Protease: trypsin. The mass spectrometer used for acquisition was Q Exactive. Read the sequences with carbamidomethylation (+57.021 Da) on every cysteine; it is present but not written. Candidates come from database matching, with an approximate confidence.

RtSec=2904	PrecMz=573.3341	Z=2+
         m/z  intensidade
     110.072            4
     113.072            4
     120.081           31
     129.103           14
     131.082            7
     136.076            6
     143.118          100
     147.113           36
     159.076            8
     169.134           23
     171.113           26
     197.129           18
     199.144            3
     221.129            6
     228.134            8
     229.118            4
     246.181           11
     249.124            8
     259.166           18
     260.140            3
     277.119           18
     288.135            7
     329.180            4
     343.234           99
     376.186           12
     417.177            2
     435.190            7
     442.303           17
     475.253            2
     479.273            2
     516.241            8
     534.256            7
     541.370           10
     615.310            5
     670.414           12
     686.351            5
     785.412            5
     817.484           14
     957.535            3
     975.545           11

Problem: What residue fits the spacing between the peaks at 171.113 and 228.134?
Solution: Delta = 57.021; match: glycine (G) (residue mass 57.021).

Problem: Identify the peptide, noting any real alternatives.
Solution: GLGTFEVVPVK
Posterior probability: 99%

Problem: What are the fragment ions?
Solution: y1 (147.113), y2 (246.181), y3 (343.234), y4 (442.303), y5 (541.370), y6 (670.414), y7 (817.484), y9 (975.545), b2 (171.113), b3 (228.134), b4 (329.180), y1-18 (129.103), y9-18 (957.535), y9-18^2 (479.273), b7-18 (686.351), b8-18 (785.412), a2 (143.118), GT-28 internal (131.082), GT internal (159.076), VP-28 internal (169.134), VP internal (197.129), VV internal (199.144), TF-28 internal (221.129), EV internal (229.118), TF internal (249.124), FE internal (277.119), FEV internal (376.186), GTFE internal (435.190), FEVV internal (475.253), imm(F) (120.081)

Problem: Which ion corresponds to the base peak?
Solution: The ion at m/z 143.118 is a2, corresponding to the first 2 residues (GL), charge 1+, minus CO.

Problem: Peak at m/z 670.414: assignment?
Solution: m/z 670.414 = y6; the last 6 residues (EVVPVK), charge 1+.

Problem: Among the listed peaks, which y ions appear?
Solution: y1, y2, y3, y4, y5, y6, y7 and y9.